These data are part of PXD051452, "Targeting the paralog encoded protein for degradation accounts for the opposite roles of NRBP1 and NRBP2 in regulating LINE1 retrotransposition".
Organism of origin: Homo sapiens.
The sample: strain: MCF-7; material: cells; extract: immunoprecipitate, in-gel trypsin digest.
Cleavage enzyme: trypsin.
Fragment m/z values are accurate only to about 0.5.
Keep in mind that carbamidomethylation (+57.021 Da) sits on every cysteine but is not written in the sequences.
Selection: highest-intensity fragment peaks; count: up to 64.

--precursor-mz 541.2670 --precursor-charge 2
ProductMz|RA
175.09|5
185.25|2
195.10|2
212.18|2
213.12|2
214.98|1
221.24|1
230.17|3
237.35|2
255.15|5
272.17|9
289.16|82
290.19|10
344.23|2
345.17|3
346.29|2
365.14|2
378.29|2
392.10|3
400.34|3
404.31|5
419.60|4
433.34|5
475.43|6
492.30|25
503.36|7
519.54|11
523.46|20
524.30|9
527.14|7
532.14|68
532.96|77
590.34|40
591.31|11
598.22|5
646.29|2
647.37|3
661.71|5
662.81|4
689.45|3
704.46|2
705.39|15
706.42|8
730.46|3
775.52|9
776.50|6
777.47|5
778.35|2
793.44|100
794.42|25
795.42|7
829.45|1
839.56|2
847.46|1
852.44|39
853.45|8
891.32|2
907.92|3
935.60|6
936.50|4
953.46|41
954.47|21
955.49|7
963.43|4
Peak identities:
y1: 175.09
y2: 289.16
y3: 404.31
y4: 503.36
y5: 590.34
y6: 705.39
y7: 852.44
y8: 953.46
b2: 230.17
b4: 492.30
b7: 793.44
y2-NH3: 272.17
b2-H2O: 212.18
b2-NH3: 213.12
b7-H2O: 775.52
parent-H2O 2+: 532.14
y5 isotope: 591.31
y6 isotope: 706.42
b7 isotope: 794.42
y7 isotope: 853.45
y8 isotope: 954.47
ID: KTFDSVDNR
Confidence: 99%
Modifications: none
Formula: C45H72N14O17
Matched intensity: 67%
Cleavages seen: 8 of 8
Protein: Protein capicua homolog (CIC, Q96RK0)
Order taken from the database: none